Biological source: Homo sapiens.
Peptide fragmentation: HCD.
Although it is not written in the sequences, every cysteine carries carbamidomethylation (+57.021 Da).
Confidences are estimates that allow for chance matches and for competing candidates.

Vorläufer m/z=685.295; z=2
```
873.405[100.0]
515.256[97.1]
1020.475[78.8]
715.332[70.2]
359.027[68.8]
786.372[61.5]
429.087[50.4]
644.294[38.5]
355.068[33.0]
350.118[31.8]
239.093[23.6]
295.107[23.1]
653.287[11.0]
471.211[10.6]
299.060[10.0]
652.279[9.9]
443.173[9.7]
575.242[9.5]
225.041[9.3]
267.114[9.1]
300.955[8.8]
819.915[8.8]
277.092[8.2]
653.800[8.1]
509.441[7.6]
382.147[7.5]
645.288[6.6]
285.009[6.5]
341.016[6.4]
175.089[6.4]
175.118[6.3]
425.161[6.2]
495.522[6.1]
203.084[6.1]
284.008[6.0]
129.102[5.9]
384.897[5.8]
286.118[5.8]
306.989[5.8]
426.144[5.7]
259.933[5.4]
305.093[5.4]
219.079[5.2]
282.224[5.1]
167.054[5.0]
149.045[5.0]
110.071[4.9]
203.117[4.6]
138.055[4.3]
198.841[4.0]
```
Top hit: MAM[+15.9949]FSAAEPNER
Estimated confidence: medium
Runners-up: M[+15.9949]AMFSAAEPNER - very low
Localization is not certain.
Organism: Homo sapiens | Measured neutral mass: 1368.575 Da
Peak identities for the leading candidate:
y1: 175.12
y4: 515.26
y5: 644.29
y6: 715.33
y7: 786.37
y8: 873.41
y9: 1020.48
b2: 203.08
b3: 350.12
y10-H2O++: 575.24
b3-CH4SO: 286.12
a2: 175.09
int(AM[+15.9949]): 219.08
int(M[+15.9949]F-CO): 267.11
int(M[+15.9949]F): 295.11